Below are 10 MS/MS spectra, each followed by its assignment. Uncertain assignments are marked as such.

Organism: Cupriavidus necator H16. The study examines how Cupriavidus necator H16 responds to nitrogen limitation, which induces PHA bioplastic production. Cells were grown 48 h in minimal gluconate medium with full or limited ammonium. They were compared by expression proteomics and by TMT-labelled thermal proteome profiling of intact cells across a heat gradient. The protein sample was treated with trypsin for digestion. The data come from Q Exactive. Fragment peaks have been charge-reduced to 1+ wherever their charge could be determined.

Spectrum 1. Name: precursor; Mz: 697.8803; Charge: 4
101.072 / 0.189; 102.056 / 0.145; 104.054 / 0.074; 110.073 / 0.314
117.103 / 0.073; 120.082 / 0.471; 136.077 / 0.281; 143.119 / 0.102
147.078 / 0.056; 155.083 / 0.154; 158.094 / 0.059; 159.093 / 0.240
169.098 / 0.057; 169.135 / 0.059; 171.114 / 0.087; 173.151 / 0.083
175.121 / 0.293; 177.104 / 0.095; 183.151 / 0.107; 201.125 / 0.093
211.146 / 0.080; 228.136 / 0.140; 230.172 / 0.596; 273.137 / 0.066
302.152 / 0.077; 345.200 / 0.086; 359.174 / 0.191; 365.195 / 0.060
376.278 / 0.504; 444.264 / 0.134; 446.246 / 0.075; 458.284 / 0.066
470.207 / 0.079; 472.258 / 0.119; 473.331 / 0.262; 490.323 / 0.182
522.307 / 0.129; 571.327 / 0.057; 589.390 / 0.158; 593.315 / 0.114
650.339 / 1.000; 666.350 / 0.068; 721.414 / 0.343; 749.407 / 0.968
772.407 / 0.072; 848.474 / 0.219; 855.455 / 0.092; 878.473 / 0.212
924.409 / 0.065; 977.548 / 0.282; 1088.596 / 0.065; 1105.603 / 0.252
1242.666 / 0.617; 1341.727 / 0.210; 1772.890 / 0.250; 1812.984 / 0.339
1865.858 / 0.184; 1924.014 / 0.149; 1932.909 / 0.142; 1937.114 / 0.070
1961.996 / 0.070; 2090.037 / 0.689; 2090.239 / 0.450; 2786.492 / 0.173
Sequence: [+229.1629]-DTFGVVQPGFGIVHQVNLEYLAR
P(correct): 99%
Modifications: a TMT 6/10/11-plex tag on the N-terminus; Bond coverage: 14 of 22; Source protein: Aconitate hydratase (acnA, Q0K8F1)
Fragment annotation: 175.121 (y1), 522.307 (y4), 878.473 (y7), 977.548 (y8), 1105.603 (y9), 1242.666 (y10), 1341.727 (y11), 1812.984 (y16), 345.200 (b1), 446.246 (b2), 593.315 (b3), 650.339 (b4), 749.407 (b5), 848.474 (b6), 158.094 (y1-NH3), 1924.014 (y17-NH3), 721.414 (a5), 143.119 (internal GI-CO), 155.083 (internal PG), 171.114 (internal GI), 228.136 (internal VQ), 302.152 (internal PGF), 359.174 (internal PGFG), 365.195 (internal VHQ), 472.258 (internal PGFGI), 571.327 (internal PGFGIV), 101.072 (Imm-Q), 102.056 (Imm-E), 110.073 (Imm-H), 120.082 (Imm-F), 136.077 (Imm-Y), 230.172 (whole tag)

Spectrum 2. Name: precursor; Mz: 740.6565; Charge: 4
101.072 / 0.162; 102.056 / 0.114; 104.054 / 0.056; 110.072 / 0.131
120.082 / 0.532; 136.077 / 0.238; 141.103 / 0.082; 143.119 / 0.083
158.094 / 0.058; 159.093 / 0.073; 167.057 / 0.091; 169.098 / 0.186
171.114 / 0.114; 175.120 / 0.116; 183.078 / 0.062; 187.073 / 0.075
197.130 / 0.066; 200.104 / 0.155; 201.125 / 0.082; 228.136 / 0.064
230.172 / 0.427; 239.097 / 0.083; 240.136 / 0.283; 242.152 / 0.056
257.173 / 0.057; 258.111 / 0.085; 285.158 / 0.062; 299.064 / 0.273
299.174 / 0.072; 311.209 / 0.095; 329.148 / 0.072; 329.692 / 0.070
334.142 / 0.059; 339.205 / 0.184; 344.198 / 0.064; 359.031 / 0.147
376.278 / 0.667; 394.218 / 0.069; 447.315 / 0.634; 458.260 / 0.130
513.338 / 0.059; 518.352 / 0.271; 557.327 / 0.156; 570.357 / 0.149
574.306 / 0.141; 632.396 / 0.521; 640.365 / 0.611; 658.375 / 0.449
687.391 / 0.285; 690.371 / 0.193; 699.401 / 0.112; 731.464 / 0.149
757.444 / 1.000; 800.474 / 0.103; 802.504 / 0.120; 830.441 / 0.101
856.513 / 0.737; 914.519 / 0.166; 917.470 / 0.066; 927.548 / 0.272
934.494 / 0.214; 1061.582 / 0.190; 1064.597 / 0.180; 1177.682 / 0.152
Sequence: [+229.1629]-NNVTVVAQESGDPAAVIFDAVNAAK[+229.1629] selected as M+1
P(correct): 99%
Modifications: a TMT 6/10/11-plex tag on the N-terminus and a TMT 6/10/11-plex tag on K25; Bond coverage: 14 of 24; Source protein: Signal recognition particle receptor FtsY (ftsY, Q0KEQ7)
Fragment annotation: 376.278 (y1), 447.315 (y2), 518.352 (y3), 632.396 (y4), 731.464 (y5), 802.504 (y6), 1064.597 (y8), 1177.682 (y9), 458.260 (b2), 557.327 (b3), 658.375 (b4), 757.444 (b5), 856.513 (b6), 927.548 (b7), 640.365 (b4-H2O), 141.103 (internal PA-CO), 143.119 (internal VA-CO), 169.098 (internal PA), 171.114 (internal VA), 187.073 (internal DA), 200.104 (internal AQ), 201.125 (internal VT), 240.136 (internal PAA), 242.152 (internal AAV), 258.111 (internal QE), 285.158 (internal AVN), 299.174 (internal VAQ), 329.148 (internal AQE), 334.142 (internal FDA), 339.205 (internal PAAV), 101.072 (Imm-Q), 102.056 (Imm-E), 120.082 (Imm-F), 230.172 (whole tag)

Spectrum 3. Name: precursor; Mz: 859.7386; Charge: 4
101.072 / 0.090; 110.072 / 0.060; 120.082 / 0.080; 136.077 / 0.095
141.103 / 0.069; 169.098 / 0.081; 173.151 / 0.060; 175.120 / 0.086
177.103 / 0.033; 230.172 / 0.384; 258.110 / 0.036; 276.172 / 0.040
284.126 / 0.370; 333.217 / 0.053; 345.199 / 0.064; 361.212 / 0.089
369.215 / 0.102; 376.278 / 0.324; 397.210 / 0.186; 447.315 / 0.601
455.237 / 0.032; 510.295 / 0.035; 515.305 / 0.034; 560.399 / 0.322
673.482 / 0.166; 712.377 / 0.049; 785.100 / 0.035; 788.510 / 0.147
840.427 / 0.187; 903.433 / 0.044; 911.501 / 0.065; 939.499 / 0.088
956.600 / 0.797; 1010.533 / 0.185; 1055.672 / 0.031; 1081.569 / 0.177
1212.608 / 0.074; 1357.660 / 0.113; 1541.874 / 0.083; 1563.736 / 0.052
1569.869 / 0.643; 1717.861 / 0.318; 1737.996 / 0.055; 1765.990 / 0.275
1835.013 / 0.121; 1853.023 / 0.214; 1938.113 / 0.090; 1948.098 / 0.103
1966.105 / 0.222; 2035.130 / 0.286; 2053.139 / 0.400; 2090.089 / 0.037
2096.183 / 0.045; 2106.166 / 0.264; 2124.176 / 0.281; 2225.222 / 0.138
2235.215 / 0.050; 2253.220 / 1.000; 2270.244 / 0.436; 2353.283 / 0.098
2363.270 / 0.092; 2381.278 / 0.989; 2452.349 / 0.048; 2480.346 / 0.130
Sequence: [+229.1629]-DVAMH[+57.0215]VAAMK[+229.1629]PVSLSAEQVPADLIAK[+229.1629]
P(correct): 70%
Other candidates: [+229.1629]-DVAM[+57.0215]HVAAMK[+229.1629]PVSLSAEQVPADLIAK[+229.1629] (5%)
Fragment annotation (top candidate): 376.278 (y1), 447.315 (y2), 560.399 (y3), 673.482 (y4), 788.510 (y5), 956.600 (y7), 1055.672 (y8), 345.199 (b1), 515.305 (b3), 840.427 (b5), 939.499 (b6), 1010.533 (b7), 1081.569 (b8), 1212.608 (b9), 1569.869 (b10), 1765.990 (b12), 1853.023 (b13), 1966.105 (b14), 2053.139 (b15), 2124.176 (b16), 2253.220 (b17), 2381.278 (b18), 2480.346 (b19), 1835.013 (b13-H2O), 1948.098 (b14-H2O), 2035.130 (b15-H2O), 2106.166 (b16-H2O), 2235.215 (b17-H2O), 2363.270 (b18-H2O), 911.501 (a6), 1541.874 (a10), 1737.996 (a12), 1938.113 (a14), 2096.183 (a16), 2225.222 (a17), 2353.283 (a18), 2452.349 (a19), 141.103 (internal PA-CO), 169.098 (internal PA), 258.110 (internal EQ), 284.126 (internal PAD), 397.210 (internal PADL), 510.295 (internal PADLI), 101.072 (Imm-Q), 110.072 (Imm-H), 230.172 (whole tag)

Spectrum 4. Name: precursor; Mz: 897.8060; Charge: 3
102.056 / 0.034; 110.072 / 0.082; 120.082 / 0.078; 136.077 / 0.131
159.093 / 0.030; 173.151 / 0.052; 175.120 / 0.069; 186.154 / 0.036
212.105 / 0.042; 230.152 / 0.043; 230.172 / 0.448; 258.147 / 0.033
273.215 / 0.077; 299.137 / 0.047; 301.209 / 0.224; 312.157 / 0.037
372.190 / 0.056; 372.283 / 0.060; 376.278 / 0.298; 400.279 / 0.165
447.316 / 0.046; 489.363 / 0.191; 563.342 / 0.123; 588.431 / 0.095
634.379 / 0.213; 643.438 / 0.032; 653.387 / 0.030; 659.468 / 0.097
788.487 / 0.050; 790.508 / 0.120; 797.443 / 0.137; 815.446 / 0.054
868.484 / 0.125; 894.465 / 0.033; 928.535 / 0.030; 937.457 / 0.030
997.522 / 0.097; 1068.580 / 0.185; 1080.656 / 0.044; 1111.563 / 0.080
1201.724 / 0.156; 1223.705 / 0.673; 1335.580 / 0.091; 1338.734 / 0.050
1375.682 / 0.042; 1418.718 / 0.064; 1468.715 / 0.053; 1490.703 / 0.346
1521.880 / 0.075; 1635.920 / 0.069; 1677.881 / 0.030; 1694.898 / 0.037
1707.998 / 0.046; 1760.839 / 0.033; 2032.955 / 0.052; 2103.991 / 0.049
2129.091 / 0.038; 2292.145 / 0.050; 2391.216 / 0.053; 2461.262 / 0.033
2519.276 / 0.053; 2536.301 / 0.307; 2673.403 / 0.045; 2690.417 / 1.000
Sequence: [+229.1629]-AVYAYAENIEDPNSLMAVLK[+229.1629] + a sodium ion in place of a proton (+21.982 Da) (site open)
P(correct): 90%
Source protein: Flavohemoprotein (hmp, P39662)
Fragment annotation: 376.278 (y1), 489.363 (y2), 588.431 (y3), 659.468 (y4), 790.508 (y5), 1201.724 (y9), 1694.898 (y13), 2129.091 (y17), 2292.145 (y18), 2391.216 (y19), 301.209 (b1), 400.279 (b2), 563.342 (b3), 634.379 (b4), 797.443 (b5), 868.484 (b6), 997.522 (b7), 1111.563 (b8), 1375.682 (b10), 1490.703 (b11), 2032.955 (b16), 2103.991 (b17), 1677.881 (y13-NH3), 273.215 (a1), 372.283 (a2), 212.105 (internal PN), 299.137 (internal PNS), 102.056 (Imm-E), 136.077 (Imm-Y), 230.172 (whole tag)

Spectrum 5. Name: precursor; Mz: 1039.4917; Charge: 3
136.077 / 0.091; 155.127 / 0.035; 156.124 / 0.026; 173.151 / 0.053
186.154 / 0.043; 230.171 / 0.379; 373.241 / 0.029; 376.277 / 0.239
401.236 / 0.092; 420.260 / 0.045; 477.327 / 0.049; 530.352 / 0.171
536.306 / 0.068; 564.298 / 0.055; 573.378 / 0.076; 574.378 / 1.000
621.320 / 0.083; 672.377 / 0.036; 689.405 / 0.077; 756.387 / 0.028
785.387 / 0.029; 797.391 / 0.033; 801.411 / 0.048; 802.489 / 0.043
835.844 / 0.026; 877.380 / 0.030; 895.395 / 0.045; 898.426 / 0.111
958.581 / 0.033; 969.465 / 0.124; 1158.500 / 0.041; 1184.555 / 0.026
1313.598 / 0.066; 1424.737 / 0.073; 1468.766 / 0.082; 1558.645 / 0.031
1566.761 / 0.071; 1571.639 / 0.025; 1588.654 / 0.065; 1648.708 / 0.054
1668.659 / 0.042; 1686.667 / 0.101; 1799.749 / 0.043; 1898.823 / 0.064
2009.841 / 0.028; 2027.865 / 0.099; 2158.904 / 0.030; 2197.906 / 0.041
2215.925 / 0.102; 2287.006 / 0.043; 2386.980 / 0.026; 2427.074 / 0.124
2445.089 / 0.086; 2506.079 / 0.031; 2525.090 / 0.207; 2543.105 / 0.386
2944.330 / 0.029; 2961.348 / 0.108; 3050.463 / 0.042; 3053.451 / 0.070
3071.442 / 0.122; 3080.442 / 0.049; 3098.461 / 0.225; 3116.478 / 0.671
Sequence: [+229.1629]-GNYGYNAASGEYGDLVEMGVLDPTK[+229.1629] with a calcium ion in place of two protons (+37.947 Da) (unlocalised)
P(correct): 90%
Source protein: Chaperonin GroEL (groEL, Q0KDR7)
Fragment annotation: 376.277 (y1), 477.327 (y2), 574.378 (y3), 689.405 (y4), 802.489 (y5), 958.581 (y7), 401.236 (b2), 564.298 (b3), 621.320 (b4), 898.426 (b6), 969.465 (b7), 1184.555 (b10), 1313.598 (b11), 1686.667 (b14), 1799.749 (b15), 1898.823 (b16), 2027.865 (b17), 2158.904 (b18), 2215.925 (b19), 2543.105 (b22), 672.377 (y4-NH3), 1566.761 (y12-NH3), 1668.659 (b14-H2O), 2009.841 (b17-H2O), 2197.906 (b19-H2O), 2525.090 (b22-H2O), 373.241 (a2), 536.306 (a3), 3116.478 (precursor), 136.077 (Imm-Y), 230.171 (whole tag)

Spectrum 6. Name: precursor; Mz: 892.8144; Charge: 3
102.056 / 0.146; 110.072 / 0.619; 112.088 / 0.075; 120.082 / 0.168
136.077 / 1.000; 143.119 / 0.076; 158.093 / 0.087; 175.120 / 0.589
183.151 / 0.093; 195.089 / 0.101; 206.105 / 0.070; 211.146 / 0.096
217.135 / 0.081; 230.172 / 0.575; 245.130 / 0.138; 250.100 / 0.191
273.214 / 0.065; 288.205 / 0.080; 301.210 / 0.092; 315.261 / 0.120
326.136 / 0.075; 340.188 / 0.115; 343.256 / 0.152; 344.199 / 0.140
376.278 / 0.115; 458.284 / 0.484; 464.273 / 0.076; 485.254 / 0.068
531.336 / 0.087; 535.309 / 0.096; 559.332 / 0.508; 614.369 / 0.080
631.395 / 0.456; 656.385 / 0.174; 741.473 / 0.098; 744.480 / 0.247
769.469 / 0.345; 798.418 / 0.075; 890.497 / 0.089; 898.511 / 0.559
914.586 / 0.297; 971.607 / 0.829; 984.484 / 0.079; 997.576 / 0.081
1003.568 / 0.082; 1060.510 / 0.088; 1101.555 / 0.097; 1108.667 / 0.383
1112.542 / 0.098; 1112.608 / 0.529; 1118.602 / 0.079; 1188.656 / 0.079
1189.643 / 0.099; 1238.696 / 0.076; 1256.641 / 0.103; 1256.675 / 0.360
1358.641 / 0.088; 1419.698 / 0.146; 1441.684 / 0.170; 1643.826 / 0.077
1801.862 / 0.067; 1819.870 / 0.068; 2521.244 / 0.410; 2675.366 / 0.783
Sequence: [+229.1629]-IDTPIEVDYYNH[+15.9949]GGILPFVLR
P(correct): 30%
Fragment annotation: 175.120 (y1), 288.205 (y2), 631.395 (y5), 744.480 (y6), 914.586 (y8), 971.607 (y9), 1238.696 (y11), 343.256 (b1), 458.284 (b2), 559.332 (b3), 656.385 (b4), 769.469 (b5), 898.511 (b6), 997.576 (b7), 1112.608 (b8), 1819.870 (b14), 158.093 (y1-NH3), 614.369 (y5-NH3), 1801.862 (b14-H2O), 315.261 (a1), 531.336 (a3), 741.473 (a5), 183.151 (internal PI-CO), 211.146 (internal PI), 217.135 (internal PF-CO), 245.130 (internal PF), 340.188 (internal PIE), 344.199 (internal PFV), 102.056 (Imm-E), 110.072 (Imm-H), 112.088 (Imm-R-NH3), 120.082 (Imm-F), 136.077 (Imm-Y), 230.172 (whole tag)

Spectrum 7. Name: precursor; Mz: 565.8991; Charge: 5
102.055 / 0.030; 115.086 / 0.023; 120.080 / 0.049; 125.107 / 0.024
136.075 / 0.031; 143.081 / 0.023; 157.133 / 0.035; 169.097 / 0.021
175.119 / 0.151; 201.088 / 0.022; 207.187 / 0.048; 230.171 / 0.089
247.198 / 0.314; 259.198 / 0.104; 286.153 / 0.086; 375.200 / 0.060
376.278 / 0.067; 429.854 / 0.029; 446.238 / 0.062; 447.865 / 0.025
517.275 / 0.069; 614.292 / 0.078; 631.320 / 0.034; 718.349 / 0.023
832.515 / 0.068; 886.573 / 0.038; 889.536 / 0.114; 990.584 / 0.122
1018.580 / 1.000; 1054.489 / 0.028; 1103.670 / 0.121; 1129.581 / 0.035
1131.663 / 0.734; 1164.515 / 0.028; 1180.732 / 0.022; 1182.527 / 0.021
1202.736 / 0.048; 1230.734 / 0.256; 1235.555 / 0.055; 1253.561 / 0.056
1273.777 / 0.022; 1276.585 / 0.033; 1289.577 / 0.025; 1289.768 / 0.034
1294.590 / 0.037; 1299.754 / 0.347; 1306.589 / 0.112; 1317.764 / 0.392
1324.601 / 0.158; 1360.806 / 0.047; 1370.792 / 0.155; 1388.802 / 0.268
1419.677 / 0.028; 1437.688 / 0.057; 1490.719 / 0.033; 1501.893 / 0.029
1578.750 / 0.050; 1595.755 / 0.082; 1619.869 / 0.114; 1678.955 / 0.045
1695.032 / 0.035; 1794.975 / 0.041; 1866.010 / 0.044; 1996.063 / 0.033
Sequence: [+229.1629]-MNK[+229.1629]GELVSAIAAEAELSNAAAER and a sodium ion in place of a proton (+21.982 Da), position not fixed by the fragments
P(correct): 90%
Source protein: DNA-binding protein HU family (hupB3, Q0K1U9)
Fragment annotation: 175.119 (y1), 375.200 (y3), 446.238 (y4), 517.275 (y5), 631.320 (y6), 718.349 (y7), 1182.527 (y11), 1253.561 (y12), 1324.601 (y13), 1437.688 (y14), 1595.755 (y16), 832.515 (b3), 889.536 (b4), 1018.580 (b5), 1131.663 (b6), 1230.734 (b7), 1317.764 (b8), 1388.802 (b9), 1501.893 (b10), 1794.975 (b13), 1866.010 (b14), 286.153 (y2-H2O), 614.292 (y6-NH3), 1164.515 (y11-H2O), 1235.555 (y12-H2O), 1306.589 (y13-H2O), 1419.677 (y14-H2O), 1490.719 (y15-H2O), 1578.750 (y16-NH3), 1299.754 (b8-H2O), 1370.792 (b9-H2O), 990.584 (a5), 1103.670 (a6), 1202.736 (a7), 1289.768 (a8), 1360.806 (a9), 115.086 (internal AA-CO), 143.081 (internal AA), 201.088 (internal AE), 102.055 (Imm-E), 230.171 (whole tag)

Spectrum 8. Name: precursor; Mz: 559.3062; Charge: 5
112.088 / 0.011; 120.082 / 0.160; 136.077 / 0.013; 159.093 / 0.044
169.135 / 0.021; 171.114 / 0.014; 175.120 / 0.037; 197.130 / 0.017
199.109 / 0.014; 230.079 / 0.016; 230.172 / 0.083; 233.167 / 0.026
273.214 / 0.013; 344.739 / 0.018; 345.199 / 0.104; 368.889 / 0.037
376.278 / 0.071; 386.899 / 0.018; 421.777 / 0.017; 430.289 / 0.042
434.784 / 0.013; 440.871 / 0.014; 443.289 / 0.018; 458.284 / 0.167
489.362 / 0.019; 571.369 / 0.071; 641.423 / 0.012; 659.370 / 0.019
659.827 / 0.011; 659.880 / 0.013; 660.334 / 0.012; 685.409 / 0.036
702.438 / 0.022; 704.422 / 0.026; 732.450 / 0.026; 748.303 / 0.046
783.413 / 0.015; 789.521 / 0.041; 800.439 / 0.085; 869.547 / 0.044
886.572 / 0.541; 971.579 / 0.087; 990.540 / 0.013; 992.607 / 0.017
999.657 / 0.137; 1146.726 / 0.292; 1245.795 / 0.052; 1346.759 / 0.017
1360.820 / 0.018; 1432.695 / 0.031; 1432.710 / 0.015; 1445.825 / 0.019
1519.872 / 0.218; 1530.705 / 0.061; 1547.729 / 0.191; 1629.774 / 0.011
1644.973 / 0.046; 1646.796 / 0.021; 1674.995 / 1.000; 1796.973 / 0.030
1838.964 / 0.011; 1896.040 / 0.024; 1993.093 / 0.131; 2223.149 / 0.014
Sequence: no reliable match

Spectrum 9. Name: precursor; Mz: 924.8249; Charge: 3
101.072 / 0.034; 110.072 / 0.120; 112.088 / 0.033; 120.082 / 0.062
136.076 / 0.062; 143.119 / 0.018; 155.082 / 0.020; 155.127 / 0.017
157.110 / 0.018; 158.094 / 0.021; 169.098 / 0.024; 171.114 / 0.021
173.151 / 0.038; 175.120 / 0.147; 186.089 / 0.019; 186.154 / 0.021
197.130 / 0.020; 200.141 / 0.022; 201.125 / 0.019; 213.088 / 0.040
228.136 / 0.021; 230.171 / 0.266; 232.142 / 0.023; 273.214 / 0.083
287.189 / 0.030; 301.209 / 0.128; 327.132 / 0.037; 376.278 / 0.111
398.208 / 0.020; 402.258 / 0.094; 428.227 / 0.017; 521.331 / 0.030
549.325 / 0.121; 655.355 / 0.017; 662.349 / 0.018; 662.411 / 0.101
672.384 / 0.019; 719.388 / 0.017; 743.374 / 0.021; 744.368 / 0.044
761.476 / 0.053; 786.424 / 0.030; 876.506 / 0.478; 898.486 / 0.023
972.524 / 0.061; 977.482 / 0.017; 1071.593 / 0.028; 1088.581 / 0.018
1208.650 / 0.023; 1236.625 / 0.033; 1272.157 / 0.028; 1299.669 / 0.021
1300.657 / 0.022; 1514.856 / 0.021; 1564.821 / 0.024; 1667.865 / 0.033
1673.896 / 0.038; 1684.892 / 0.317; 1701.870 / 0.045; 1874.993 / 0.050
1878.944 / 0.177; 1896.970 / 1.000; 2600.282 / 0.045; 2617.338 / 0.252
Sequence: no confident match

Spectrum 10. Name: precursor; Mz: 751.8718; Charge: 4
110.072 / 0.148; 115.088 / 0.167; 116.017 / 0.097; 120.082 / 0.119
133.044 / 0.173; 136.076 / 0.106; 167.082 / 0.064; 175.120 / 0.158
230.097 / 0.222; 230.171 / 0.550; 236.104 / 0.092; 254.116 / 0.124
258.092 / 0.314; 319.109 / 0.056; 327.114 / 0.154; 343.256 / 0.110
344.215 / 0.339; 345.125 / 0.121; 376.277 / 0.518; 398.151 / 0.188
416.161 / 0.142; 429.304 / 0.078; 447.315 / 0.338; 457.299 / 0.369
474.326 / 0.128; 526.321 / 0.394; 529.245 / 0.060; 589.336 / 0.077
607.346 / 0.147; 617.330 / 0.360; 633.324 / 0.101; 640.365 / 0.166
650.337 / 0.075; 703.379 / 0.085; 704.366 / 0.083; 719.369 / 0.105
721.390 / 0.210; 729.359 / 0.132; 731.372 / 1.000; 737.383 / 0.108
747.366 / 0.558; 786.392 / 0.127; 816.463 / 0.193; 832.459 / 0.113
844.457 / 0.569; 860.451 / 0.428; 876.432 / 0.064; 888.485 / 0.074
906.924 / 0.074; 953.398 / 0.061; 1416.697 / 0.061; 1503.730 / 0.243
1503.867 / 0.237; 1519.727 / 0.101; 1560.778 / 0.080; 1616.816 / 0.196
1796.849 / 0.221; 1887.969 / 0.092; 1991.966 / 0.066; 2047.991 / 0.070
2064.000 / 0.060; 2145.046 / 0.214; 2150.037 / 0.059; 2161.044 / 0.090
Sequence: [+229.1629]-NLC[+57.0215]NIPC[+57.0215]SALLSSDITASVNC[+57.0215]AK[+229.1629] plus a potassium ion in place of a proton (+37.956 Da), site not determined
P(correct): 90%
Source protein: Lysozyme C (LYZ, P00698)
Fragment annotation: 376.277 (y1), 447.315 (y2), 607.346 (y3), 721.390 (y4), 2161.044 (y18), 344.215 (b1), 457.299 (b2), 617.330 (b3), 731.372 (b4), 844.457 (b5), 703.379 (y4-H2O), 704.366 (y4-NH3), 429.304 (a2), 589.336 (a3), 816.463 (a5), 230.097 (internal PC[+57.0215]-CO), 258.092 (internal PC[+57.0215]), 319.109 (internal C[+57.0215]SA), 327.114 (internal PC[+57.0215]S-H2O), 345.125 (internal PC[+57.0215]S), 416.161 (internal PC[+57.0215]SA), 529.245 (internal PC[+57.0215]SAL), 133.044 (Imm-C(cam)), 230.171 (whole tag)